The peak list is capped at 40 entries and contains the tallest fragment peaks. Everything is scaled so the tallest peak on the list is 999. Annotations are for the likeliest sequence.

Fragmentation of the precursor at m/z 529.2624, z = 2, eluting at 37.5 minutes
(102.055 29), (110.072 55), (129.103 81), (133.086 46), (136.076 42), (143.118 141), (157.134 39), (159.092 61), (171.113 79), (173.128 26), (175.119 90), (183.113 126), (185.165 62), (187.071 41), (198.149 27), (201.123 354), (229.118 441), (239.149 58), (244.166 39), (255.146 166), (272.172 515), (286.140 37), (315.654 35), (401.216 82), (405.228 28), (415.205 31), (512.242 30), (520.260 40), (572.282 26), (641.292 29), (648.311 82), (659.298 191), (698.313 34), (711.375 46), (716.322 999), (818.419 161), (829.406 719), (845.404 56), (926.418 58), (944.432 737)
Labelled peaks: 175.119 (y1 +R) | 272.172 (y2 +P) | 401.216 (y3 +E) | 659.298 (y5 +EE) | 716.322 (y6 +G) | 829.406 (y7 +L) | 415.205 (y7^2) | 944.432 (y8 +D) | 229.118 (b2 +ID) | 255.146 (y2-NH3) | 512.242 (y4-H2O) | 641.292 (y5-H2O) | 698.313 (y6-H2O) | 926.418 (y8-H2O) | 201.123 (a2) | 520.260 (precursor-H2O^2) | 143.118 (LG-CO internal) | 171.113 (LG internal) | 187.071 (GE internal) | 286.140 (DLG internal) | 102.055 (imm(E))
Candidate: IDLGEEEPR 0.99
Monoisotopic mass: 1056.5088 Da | Intensity explained: 82% | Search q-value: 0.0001 | Measured neutral mass: 1056.510 Da

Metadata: Proteolysis: trypsin. Mass spectrometer: Q Exactive. Fragmentation method: HCD.